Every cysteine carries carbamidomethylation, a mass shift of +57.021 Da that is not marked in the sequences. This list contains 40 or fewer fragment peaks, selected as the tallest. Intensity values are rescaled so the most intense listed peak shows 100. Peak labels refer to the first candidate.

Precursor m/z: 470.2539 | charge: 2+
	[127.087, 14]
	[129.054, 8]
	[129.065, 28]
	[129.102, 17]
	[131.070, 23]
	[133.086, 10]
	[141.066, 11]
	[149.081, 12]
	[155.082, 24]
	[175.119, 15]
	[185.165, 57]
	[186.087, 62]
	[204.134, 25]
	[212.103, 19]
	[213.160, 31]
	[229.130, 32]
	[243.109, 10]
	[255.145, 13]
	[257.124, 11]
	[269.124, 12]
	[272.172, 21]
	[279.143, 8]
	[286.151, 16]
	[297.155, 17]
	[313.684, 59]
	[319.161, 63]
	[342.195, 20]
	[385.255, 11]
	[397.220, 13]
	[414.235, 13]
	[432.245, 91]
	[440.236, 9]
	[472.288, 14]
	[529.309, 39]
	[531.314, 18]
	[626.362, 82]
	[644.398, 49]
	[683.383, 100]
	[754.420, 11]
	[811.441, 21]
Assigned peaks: 127.087 (int GP-CO), 129.065 (b2), 155.082 (int GP), 175.119 (y1), 186.087 (b3), 212.103 (int GPG), 229.130 (a4), 255.145 (y2-NH3), 257.124 (b4), 272.172 (y2), 313.684 (y6 2+), 342.195 (y7 2+), 385.255 (y3), 397.220 (y9-H2O 2+), 472.288 (y4), 529.309 (y5), 626.362 (y6), 683.383 (y7), 754.420 (y8), 811.441 (y9)
Peptide: GAGAGPGSLPR - secure, 99%
Formula: C39H66N14O13 | Precursor mass error: -0.1 ppm | Intensity explained: 55% | Bonds covered: 9 of 10 | Protein match: Nephrocystin-3 (Nphp3, Q7TNH6) | Measured neutral mass: 938.493 Da | Stretches of unproven order: G1-A2

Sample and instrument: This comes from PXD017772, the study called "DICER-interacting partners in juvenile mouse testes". Sample from Mus musculus. The study asks which proteins interact with the endonuclease DICER in male germ cells, as part of work on DICER's role in processing pericentric major satellite repeat transcripts during spermatogenesis. DICER was immunoprecipitated from juvenile mouse testis lysate in two replicates and compared with a rabbit IgG control immunoprecipitation. Anti-DICER or rabbit IgG immunoprecipitation from 17–18 dpp testis lysate, on-bead trypsin digestion; Easy-nLC1200 C18 nanoLC, 30 min gradient, Q Exactive HF-X data-dependent HCD top10; Mascot/Proteome Discoverer search. Recorded for this sample: material: testis lysate; time: 17-18 days postpartum; treatment: anti-DICER immunoprecipitation; extract: immunoprecipitate, on-bead trypsin digest. Protease for the digest: trypsin. Instrument used: Q Exactive HF-X. Fragmentation used: HCD.